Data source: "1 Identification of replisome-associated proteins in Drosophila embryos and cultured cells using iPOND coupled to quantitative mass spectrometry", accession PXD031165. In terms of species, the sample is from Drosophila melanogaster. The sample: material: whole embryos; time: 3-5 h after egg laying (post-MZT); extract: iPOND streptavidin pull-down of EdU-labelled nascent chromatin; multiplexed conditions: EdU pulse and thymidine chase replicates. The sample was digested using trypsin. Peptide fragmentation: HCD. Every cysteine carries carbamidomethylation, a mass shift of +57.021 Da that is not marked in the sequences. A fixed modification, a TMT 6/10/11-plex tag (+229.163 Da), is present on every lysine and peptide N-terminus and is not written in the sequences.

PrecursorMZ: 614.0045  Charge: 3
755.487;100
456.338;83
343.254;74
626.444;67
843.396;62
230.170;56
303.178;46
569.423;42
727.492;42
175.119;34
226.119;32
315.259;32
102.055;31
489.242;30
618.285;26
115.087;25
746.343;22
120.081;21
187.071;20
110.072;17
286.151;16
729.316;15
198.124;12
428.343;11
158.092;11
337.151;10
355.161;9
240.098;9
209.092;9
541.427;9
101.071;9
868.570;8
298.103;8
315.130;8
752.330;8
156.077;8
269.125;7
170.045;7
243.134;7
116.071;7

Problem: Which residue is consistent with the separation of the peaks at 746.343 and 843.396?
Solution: It works out to 97.053, which fits proline (P) (residue mass 97.053).

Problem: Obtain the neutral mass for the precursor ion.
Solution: Computed: 1838.992 Da. Method: (m/z − 1.00728) × 3.

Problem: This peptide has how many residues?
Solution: It has 14 residues.

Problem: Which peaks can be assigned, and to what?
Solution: 101.071: Imm-Q; 102.055: Imm-E; 158.092: y1-NH3; 175.119: y1; 187.071: int(GE); 198.124: int(PQ-CO); 226.119: int(PQ); 230.170: cleaved tag; 243.134: int(EL); 286.151: y2-NH3; 303.178: y2; 315.130: int(QEG); 315.259: a1; 337.151: int(EPQ-H2O); 343.254: b1; 355.161: int(EPQ); 428.343: a2; 456.338: b2; 489.242: y4; 541.427: a3; 569.423: b3; 618.285: y5; 626.444: b4; 727.492: a5; 729.316: y6-NH3; 746.343: y6; 755.487: b5; 843.396: y7; 868.570: b6

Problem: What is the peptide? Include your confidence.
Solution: LLLGELEPQEGEQR
How sure: 99%
Could also be: n/a

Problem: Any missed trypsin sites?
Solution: None present.